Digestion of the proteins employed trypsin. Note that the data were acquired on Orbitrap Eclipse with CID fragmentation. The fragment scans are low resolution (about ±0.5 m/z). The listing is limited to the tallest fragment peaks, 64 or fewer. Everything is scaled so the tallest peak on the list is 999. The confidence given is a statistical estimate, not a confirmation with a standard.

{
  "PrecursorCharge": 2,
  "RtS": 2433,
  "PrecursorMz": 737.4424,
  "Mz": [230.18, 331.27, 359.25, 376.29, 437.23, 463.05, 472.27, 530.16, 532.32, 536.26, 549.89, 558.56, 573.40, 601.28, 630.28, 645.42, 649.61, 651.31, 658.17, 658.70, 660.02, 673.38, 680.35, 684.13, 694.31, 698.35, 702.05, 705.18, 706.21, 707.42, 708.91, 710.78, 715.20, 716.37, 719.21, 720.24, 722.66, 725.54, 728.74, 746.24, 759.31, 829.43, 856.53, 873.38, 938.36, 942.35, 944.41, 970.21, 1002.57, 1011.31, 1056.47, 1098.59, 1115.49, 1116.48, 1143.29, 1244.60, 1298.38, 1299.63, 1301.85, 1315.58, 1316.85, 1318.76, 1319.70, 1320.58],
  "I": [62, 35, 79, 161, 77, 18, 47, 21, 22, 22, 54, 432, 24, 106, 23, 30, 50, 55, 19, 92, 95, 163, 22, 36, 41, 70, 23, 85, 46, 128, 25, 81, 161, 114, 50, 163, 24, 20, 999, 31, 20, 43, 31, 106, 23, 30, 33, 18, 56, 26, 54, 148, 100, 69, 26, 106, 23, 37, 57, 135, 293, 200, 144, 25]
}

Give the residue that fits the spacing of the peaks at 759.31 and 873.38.
Peak-to-peak difference 114.07; matches asparagine (N), residue mass 114.04.

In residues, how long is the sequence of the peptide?
Number of residues: 8.

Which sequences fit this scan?
[+229.1629]-ELENNIRK[+229.1629] [almost certain, 99%]

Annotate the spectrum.
331.27 a1 | 376.29 y1 | 437.23 y5++ | 472.27 b2 | 532.32 y2 | 558.56 y7++ | 573.40 a3 | 601.28 b3 | 645.42 y3 | 698.35 b4-NH3 | 715.20 b4 | 728.74 parent-H2O++ | 759.31 y4 | 829.43 b5 | 856.53 y5-NH3 | 873.38 y5 | 942.35 b6 | 1002.57 y6 | 1098.59 b7 | 1115.49 y7 | 1116.48 y7 M+1

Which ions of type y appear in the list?
y1, y2, y3, y4, y5, y6 and y7.